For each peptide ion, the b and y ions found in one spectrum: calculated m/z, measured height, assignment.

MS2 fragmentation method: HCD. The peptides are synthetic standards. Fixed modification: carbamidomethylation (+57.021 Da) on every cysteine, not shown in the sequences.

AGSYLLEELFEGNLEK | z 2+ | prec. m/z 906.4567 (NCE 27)
[
mz 129.0659 intensity 1 b2
mz 147.1128 intensity 6 y1
mz 216.0979 intensity 7 b3
mz 276.1554 intensity 9 y2
mz 379.1612 intensity 16 b4
mz 389.2395 intensity 8 y3
mz 492.2453 intensity 31 b5
mz 503.2824 intensity 9 y4
mz 560.3038 intensity 44 y5
mz 605.3293 intensity 12 b6
mz 689.3464 intensity 31 y6
mz 734.3719 intensity 7 b7
mz 798.9114 intensity 1 y13++
mz 836.4149 intensity 62 y7
mz 863.4146 intensity 11 b8
mz 949.4989 intensity 44 y8
mz 976.4986 intensity 9 b9
mz 1078.5415 intensity 56 y9
mz 1123.5670 intensity 2 b10
mz 1207.5841 intensity 100 y10
mz 1252.6096 intensity 2 b11
mz 1320.6682 intensity 98 y11
mz 1433.7522 intensity 32 y12
mz 1536.7581 intensity 1 b14
mz 1596.8156 intensity 1 y13
]

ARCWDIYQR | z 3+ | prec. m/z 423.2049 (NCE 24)
[
mz 175.1190 intensity 7 y1
mz 228.1455 intensity 3 b2
mz 233.6241 intensity 7 y3++
mz 287.6314 intensity 4 b4++
mz 290.1661 intensity 4 y4++
mz 303.1775 intensity 26 y2
mz 345.1448 intensity 18 b5++
mz 388.1761 intensity 6 b3
mz 401.6869 intensity 2 b6++
mz 440.7192 intensity 1 y6++
mz 466.2408 intensity 100 y3
mz 483.2185 intensity 1 b7++
mz 574.2555 intensity 8 b4
mz 579.3250 intensity 31 y4
mz 598.7851 intensity 1 y8++
mz 689.2824 intensity 75 b5
mz 694.3519 intensity 9 y5
mz 802.3665 intensity 12 b6
mz 965.4298 intensity 1 b7
]

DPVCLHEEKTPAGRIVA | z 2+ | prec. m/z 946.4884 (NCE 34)
[
mz 213.0870 intensity 20 b2
mz 312.1554 intensity 23 b3
mz 472.1860 intensity 27 b4
mz 515.3300 intensity 7 y5
mz 585.2701 intensity 18 b5
mz 654.3569 intensity 41 y12++
mz 683.4199 intensity 67 y7
mz 710.8990 intensity 9 y13++
mz 722.3290 intensity 15 b6
mz 784.4676 intensity 41 y8
mz 790.9143 intensity 34 y14++
mz 795.8883 intensity 7 b14++
mz 840.4485 intensity 7 y15++
mz 851.3716 intensity 13 b7
mz 888.9749 intensity 100 y16++
mz 901.9645 intensity 8 b16++
mz 912.5625 intensity 34 y9
mz 980.4142 intensity 9 b8
mz 1041.6051 intensity 37 y10
mz 1108.5092 intensity 6 b9
mz 1170.6477 intensity 53 y11
mz 1307.7067 intensity 43 y12
mz 1420.7906 intensity 7 y13
mz 1580.8213 intensity 6 y14
]

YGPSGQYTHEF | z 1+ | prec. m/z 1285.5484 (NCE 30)
[
mz 432.1878 intensity 87 y3
mz 533.2354 intensity 74 y4
mz 590.2569 intensity 36 b6
mz 696.2988 intensity 59 y5
mz 854.3679 intensity 28 b8
mz 991.4268 intensity 81 b9
mz 1065.4636 intensity 73 y9
mz 1120.4694 intensity 100 b10
]

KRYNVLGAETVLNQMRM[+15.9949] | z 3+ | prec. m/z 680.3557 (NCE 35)
[
mz 166.0532 intensity 100 y1
mz 227.1011 intensity 3 y3++
mz 285.2033 intensity 1 b2
mz 322.1544 intensity 3 y2
mz 451.7640 intensity 5 b8++
mz 453.1948 intensity 6 y3
mz 516.2853 intensity 6 b9++
mz 562.3096 intensity 4 b4
mz 566.8091 intensity 8 b10++
mz 581.2534 intensity 5 y4
mz 616.3433 intensity 4 b11++
mz 661.3780 intensity 8 b5
mz 695.2963 intensity 16 y5
mz 774.4621 intensity 8 b6
mz 808.3804 intensity 18 y6
mz 831.4835 intensity 6 b7
mz 902.5207 intensity 8 b8
mz 907.4488 intensity 4 y7
mz 1008.4965 intensity 3 y8
mz 1031.5632 intensity 7 b9
mz 1132.6110 intensity 2 b10
]

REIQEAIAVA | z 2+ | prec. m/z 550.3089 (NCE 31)
[
mz 189.1234 intensity 16 y2
mz 260.1605 intensity 2 y3
mz 328.6718 intensity 8 b5++
mz 364.1903 intensity 29 b6++
mz 420.7323 intensity 9 b7++
mz 456.2509 intensity 3 b8++
mz 527.2936 intensity 3 b4
mz 656.3362 intensity 26 b5
mz 727.3734 intensity 72 b6
mz 840.4574 intensity 53 b7
mz 911.4945 intensity 100 b8
]

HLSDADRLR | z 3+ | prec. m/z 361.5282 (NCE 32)
[
mz 175.1190 intensity 34 y1
mz 222.6557 intensity 54 y3++
mz 251.1503 intensity 39 b2
mz 280.1692 intensity 4 y4++
mz 288.2030 intensity 14 y2
mz 315.6877 intensity 100 y5++
mz 338.1823 intensity 3 b3
mz 373.2012 intensity 9 y6++
mz 398.1908 intensity 3 b7++
mz 416.7172 intensity 62 y7++
mz 444.3041 intensity 5 y3
mz 453.2092 intensity 13 b4
mz 473.2592 intensity 82 y8++
mz 524.2463 intensity 2 b5
mz 559.3311 intensity 1 y4
mz 639.2733 intensity 1 b6
mz 745.3951 intensity 1 y6
mz 832.4272 intensity 2 y7
]

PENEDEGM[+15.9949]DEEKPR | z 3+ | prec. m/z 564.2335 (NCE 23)
[
mz 200.6370 intensity 6 y3++
mz 227.1026 intensity 43 b2
mz 272.1717 intensity 9 y2
mz 329.6796 intensity 6 y5++
mz 341.1456 intensity 6 b3
mz 400.2667 intensity 4 y3
mz 489.2215 intensity 18 y8++
mz 529.3093 intensity 8 y4
mz 553.7428 intensity 27 y9++
mz 585.2151 intensity 16 b5
mz 611.2562 intensity 17 y10++
mz 658.3519 intensity 5 y5
mz 675.7775 intensity 15 y11++
mz 714.2577 intensity 6 b6
mz 732.7990 intensity 100 y12++
mz 771.2792 intensity 5 b7
mz 773.3788 intensity 6 y6
mz 797.3203 intensity 43 y13++
]

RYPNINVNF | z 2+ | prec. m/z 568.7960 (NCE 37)
[
mz 166.0863 intensity 24 y1
mz 266.1373 intensity 4 b4++
mz 280.1292 intensity 16 y2
mz 320.1717 intensity 25 b2
mz 322.6794 intensity 2 b5++
mz 379.1976 intensity 1 y3
mz 379.7008 intensity 2 b6++
mz 417.2245 intensity 1 b3
mz 429.2350 intensity 11 b7++
mz 486.2565 intensity 1 b8++
mz 531.2674 intensity 90 b4
mz 644.3515 intensity 46 b5
mz 758.3944 intensity 100 b6
mz 857.4628 intensity 17 b7
mz 971.5057 intensity 11 b8
]